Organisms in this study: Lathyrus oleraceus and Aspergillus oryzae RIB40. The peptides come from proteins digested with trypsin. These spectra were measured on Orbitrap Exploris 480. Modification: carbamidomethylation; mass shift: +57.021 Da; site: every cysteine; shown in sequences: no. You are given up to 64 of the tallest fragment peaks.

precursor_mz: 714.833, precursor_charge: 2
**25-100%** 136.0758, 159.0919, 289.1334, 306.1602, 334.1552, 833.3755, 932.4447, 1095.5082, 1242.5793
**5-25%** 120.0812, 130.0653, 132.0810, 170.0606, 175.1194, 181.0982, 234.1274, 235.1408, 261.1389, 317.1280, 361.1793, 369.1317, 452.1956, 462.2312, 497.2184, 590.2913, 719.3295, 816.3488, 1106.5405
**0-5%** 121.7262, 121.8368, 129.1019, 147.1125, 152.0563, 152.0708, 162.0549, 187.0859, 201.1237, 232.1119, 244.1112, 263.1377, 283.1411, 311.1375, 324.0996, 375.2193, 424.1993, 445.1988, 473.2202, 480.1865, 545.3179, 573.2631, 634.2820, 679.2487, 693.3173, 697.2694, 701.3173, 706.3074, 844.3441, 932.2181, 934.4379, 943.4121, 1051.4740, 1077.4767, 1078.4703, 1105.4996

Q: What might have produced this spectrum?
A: WFYVNEQTGER
How sure: 0.99

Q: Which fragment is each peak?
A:
imm F 120.08
imm Y 136.08
imm W 159.09
y1 175.12
internal YV 263.14
a2 306.16
internal FY 311.14
b2 334.16
y3 361.18
y4 462.23
b3 497.22
y5-NH3 573.26
y5 590.29
y6-H2O 701.32
y6 719.33
y7-NH3 816.35
y7 833.38
y8 932.44
y9 1095.51
y10 1242.58

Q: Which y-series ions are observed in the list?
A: y1, y3, y4, y5, y6, y7, y8, y9 and y10.

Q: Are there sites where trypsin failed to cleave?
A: No site was missed.

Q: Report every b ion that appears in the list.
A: b2 and b3.

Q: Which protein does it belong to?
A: DNA, SC102 (AO090102000585, Q2UA12, Aspergillus oryzae), residues 67 to 77.